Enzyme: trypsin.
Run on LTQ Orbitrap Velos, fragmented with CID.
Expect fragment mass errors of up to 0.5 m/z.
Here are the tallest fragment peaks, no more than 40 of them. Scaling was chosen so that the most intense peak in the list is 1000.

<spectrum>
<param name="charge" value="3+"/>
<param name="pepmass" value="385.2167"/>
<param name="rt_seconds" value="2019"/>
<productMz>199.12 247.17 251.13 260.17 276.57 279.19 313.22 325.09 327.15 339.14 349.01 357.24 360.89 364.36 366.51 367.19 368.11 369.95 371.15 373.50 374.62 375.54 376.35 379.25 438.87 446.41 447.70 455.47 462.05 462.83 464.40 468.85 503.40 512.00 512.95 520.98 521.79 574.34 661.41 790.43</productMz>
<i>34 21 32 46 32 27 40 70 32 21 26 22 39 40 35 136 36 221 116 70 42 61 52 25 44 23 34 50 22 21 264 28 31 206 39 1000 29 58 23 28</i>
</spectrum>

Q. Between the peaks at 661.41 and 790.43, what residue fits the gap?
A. The separation is 129.02, consistent with glutamate (E) at residue mass 129.04.

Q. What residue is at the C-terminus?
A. Lysine, K.

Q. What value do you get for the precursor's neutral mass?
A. The expression (m/z − 1.00728) × 3 evaluates to 1152.628 Da.

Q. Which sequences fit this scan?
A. {"LLHESWQIK": "99%"}

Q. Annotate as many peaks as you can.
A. 260.17 y2, 574.34 y4, 661.41 y5, 790.43 y6, 464.40 y7^2, 520.98 y8^2, 364.36 b3, 247.17 b4^2, 447.70 b7^2, 512.00 y8-H2O^2, 199.12 a2

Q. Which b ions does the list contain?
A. b3, b4 and b7.

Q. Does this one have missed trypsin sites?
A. No, none.

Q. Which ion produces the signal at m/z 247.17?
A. The peak at m/z 247.17 belongs to b4^2, i.e. the first 4 residues (LLHE), charge 2+.

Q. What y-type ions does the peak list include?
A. y2, y4, y5, y6, y7 and y8.